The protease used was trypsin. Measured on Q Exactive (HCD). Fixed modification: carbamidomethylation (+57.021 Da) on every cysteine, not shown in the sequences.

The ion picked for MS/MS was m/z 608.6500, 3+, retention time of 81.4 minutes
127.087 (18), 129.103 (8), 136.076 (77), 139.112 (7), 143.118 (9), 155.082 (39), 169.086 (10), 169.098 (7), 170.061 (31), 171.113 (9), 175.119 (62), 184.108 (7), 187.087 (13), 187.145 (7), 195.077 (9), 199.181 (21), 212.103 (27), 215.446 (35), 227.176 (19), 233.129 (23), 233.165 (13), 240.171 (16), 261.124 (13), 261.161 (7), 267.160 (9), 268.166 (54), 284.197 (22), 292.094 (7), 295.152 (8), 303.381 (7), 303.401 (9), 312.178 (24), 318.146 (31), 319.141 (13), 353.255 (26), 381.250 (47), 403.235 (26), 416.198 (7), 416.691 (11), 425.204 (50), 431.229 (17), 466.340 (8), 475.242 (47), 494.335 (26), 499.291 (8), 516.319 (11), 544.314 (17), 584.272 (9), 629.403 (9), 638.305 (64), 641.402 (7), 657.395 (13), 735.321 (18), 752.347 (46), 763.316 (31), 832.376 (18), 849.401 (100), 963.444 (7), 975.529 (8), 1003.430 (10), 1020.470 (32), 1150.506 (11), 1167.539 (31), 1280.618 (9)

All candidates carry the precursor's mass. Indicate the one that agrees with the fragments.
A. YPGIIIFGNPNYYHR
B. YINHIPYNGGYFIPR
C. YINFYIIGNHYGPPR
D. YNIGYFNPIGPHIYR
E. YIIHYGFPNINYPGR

Candidate A.

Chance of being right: 0.98
Marked peaks: 849.40 y6, 136.08 imm(Y), 638.31 y4, 175.12 y1, 268.17 int PGI, 425.20 y6(2+), 381.25 int PGII, 475.24 y3, 752.35 y5, 155.08 int PG, 1020.47 y8, 1167.54 y9, 318.15 b3, 212.10 int NP, 494.34 int PGIII, 403.24 a4, 312.18 y2, 233.13 a2, 284.20 int GII, 199.18 int II-CO, 227.18 int II, 735.32 y5-NH3, 832.38 y6-NH3, 127.09 int PG-CO, 431.23 b4, 544.31 b5, 233.17 int IF-CO, 657.40 b6, 261.12 b2, 319.14 int FGN, 416.69 y6-NH3(2+), 1150.51 y9-NH3, 516.32 a5, 1003.43 y8-NH3, 1280.62 y10, 584.27 y9(2+), 629.40 a6, 171.11 int GI, 143.12 int GI-CO, 975.53 b9, 295.15 y2-NH3, 641.40 int PGIIIF, 184.11 int NP-CO, 963.44 y7, 261.16 int IF